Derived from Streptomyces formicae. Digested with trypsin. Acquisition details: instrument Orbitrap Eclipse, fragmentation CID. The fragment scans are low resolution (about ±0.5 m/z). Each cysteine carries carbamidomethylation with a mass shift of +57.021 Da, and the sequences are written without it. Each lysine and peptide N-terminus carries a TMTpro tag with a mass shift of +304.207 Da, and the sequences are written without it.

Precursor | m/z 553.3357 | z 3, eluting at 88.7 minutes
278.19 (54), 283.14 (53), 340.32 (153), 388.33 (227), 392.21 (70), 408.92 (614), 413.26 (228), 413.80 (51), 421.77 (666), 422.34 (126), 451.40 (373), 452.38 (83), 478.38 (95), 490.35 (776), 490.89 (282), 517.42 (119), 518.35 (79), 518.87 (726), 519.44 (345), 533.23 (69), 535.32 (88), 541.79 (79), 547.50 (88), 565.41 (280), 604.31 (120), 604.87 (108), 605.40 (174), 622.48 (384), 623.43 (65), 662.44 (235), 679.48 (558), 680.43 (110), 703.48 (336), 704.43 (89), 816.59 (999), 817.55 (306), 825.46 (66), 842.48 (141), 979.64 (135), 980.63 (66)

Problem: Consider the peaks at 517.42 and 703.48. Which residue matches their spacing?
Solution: A residue mass of 186.08, that of tryptophan (W), matches the observed gap of 186.06.

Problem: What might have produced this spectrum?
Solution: {"LVWIYGGNK": 0.99}

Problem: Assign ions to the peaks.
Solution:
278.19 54 ?
283.14 53 y2^2+
340.32 153 y4^2+
388.33 227 ?
392.21 70 ?
408.92 614 b4^2+
413.26 228 ?
413.80 51 ?
421.77 666 y5^2+
422.34 126 ?
451.40 373 y1
452.38 83 y1 M+1
478.38 95 y6^2+
490.35 776 b5^2+
490.89 282 ?
517.42 119 b2
518.35 79 ?
518.87 726 b6^2+
519.44 345 ?
533.23 69 ?
535.32 88 ?
541.79 79 ?
547.50 88 ?
565.41 280 y2
604.31 120 b8^2+
604.87 108 ?
605.40 174 y3-NH3
622.48 384 y3
623.43 65 y3 M+1
662.44 235 y4-NH3
679.48 558 y4
680.43 110 y4 M+1
703.48 336 b3
704.43 89 b3 M+1
816.59 999 b4
817.55 306 b4 M+1
825.46 66 y5-NH3
842.48 141 y5
979.64 135 b5
980.63 66 b5 M+1